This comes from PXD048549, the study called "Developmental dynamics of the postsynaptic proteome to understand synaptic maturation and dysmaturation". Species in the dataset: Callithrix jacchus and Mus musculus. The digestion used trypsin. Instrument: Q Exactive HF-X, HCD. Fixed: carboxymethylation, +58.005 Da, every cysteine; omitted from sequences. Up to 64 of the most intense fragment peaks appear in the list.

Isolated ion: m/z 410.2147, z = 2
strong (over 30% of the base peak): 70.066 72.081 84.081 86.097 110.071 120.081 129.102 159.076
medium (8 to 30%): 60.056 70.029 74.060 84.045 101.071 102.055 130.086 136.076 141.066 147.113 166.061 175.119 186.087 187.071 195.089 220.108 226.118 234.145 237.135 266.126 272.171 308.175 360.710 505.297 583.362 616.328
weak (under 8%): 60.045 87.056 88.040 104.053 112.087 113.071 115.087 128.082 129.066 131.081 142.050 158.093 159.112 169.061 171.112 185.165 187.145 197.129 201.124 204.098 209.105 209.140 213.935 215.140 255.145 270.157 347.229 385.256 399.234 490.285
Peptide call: DAQGTLSK (confident)
PTMs: none
Chemical formula: C33H58N10O14
Observed mass: 818.415 Da
Residues the ladder does not order: D1-A2, G4-T5
Ions assigned: 86.097 immonium L/I; 159.076 a_2; 84.081 immonium K-NH3; 129.102 y_1-H2O; 187.071 b_2; 147.113 y_1; 101.071 immonium Q; 234.145 y_2; 84.045 immonium Q-NH3; 505.297 y_5; 130.086 y_1-NH3; 308.175 y_6-H2O^2; 74.060 immonium T; 616.328 y_6-NH3; 60.045 immonium S; 347.229 y_3; 169.061 b_2-H2O; 88.040 a_1